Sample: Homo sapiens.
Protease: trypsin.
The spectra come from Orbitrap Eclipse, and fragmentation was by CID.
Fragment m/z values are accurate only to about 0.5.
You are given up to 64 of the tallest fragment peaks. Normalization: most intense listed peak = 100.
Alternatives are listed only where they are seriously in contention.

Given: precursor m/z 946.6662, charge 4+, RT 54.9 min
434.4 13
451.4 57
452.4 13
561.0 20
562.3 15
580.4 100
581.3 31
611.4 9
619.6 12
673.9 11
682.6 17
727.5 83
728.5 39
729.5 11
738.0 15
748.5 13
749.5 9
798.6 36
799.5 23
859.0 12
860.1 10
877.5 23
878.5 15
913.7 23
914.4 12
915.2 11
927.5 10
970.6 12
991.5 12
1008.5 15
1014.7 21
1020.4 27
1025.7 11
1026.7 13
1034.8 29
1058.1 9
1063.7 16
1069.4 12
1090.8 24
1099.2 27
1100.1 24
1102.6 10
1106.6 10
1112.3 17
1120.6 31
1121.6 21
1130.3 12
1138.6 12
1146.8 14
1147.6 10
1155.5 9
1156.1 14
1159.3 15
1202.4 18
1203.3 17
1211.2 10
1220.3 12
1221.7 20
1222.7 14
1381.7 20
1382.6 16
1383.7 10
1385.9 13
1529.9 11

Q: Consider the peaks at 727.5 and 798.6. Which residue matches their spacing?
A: Delta = 71.1; match: alanine (A) (residue mass 71.0).

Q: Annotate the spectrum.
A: y1 (451.4), y2 (580.4), y3 (727.5), y4 (798.6), y5 (927.5), y6 (1014.7), y9++ (673.9), y10++ (738.0), y12++ (859.0), y17++ (1130.3), y19++ (1202.4), b1 (434.4), b4 (748.5), b5 (877.5), b6 (991.5), b7 (1120.6), b8 (1221.7), b9 (1381.7), b14++ (913.7), b15++ (970.6), b16++ (1034.8), b17++ (1099.2), b18++ (1155.5), b22++ (1385.9), b7-H2O (1102.6), b16-H2O++ (1025.7), y1 13C (452.4), y2 13C (581.3), y3 13C (728.5), y4 13C (799.5), b5 13C (878.5), b7 13C (1121.6), b8 13C (1222.7), b9 13C (1382.6)

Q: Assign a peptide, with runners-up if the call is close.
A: [+304.2071]-EGQEENETC[+57.0215]SGGNENQELQDGC[+57.0215]SEAFEK[+304.2071] - firm